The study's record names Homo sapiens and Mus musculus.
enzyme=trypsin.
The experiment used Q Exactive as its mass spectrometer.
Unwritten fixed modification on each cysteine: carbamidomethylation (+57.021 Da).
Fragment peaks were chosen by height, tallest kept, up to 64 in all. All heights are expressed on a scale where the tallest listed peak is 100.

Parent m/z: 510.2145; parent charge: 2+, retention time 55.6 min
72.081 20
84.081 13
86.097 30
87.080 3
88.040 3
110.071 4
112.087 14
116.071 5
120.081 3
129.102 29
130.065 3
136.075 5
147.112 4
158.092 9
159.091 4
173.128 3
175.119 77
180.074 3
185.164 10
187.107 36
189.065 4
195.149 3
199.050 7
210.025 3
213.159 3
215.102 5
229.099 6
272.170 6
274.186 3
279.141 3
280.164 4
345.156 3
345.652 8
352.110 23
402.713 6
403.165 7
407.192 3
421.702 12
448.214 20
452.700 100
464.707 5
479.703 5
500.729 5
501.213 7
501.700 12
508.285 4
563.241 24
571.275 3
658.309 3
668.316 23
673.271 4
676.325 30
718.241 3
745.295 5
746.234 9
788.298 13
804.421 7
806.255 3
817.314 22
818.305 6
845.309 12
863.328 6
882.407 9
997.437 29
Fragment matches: -
First choice: no confident match
Observed mass: 1018.414 Da